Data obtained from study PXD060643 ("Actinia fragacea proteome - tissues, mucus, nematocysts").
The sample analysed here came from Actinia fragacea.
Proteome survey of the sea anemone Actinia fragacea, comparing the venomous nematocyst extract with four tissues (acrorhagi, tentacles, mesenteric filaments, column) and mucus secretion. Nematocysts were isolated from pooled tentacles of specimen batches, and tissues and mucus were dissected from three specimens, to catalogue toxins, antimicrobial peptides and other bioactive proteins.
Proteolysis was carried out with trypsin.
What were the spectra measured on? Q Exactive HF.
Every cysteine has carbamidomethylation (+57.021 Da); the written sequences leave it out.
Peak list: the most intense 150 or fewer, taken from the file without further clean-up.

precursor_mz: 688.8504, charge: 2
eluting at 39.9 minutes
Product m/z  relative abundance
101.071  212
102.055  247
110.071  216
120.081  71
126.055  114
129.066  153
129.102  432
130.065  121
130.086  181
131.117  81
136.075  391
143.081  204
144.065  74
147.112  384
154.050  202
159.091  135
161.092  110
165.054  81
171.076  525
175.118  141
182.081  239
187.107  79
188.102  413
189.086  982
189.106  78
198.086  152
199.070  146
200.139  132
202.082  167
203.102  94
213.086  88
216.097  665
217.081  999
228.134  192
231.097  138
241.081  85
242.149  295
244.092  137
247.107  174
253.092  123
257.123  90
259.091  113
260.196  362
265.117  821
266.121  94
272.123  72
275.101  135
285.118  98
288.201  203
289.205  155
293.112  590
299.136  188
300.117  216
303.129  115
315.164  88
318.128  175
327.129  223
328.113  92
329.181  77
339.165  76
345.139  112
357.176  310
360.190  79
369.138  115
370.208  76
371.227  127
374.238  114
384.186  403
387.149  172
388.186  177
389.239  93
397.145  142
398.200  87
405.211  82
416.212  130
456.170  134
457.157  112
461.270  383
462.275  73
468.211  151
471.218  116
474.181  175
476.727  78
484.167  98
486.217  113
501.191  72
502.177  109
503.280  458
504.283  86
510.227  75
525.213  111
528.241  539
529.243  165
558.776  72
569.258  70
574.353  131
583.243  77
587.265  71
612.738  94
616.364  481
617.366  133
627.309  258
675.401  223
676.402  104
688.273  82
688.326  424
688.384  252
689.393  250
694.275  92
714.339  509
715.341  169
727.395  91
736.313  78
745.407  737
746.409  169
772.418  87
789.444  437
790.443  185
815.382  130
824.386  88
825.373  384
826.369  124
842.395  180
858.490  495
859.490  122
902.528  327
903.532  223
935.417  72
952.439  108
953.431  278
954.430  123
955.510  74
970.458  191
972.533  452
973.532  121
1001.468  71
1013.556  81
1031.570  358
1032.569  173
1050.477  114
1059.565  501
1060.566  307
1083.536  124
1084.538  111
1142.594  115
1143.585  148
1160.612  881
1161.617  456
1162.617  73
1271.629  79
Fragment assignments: 102.055 Imm-E | 129.102 y1-H2O+ | 130.086 y1-NH3+ | 147.112 y1+ | 189.086 a2+ | 199.070 b2-H2O+ | 217.081 b2+ | 285.118 int(TSN-H2O) | 300.117 b3-H2O+ | 303.129 int(TSN) | 315.164 int(SNL) | 318.128 b3+ | 339.165 int(NLE-H2O) | 357.176 int(NLE) | 371.227 y3-H2O+ | 387.149 b4-H2O+ | 389.239 y3+ | 416.212 int(TSNL) | 501.191 b5-H2O+ | 502.177 b5-NH3+ | 503.280 y4+ | 504.283 y4+ 13C | 616.364 y5+ | 617.366 y5+ 13C | 727.395 y6-H2O+ | 745.407 y6+ | 746.409 y6+ 13C | 858.490 y7+ | 859.490 y7+ 13C | 955.510 y8-NH3+ | 972.533 y8+ | 973.532 y8+ 13C | 1059.565 y9+ | 1060.566 y9+ 13C | 1142.594 y10-H2O+ | 1143.585 y10-NH3+ | 1160.612 y10+ | 1161.617 y10+ 13C | 1162.617 y10+ 13C2
First choice: SETSNLEINE[+14.0157]VK, probability 50%
Measured neutral mass: 1375.686 Da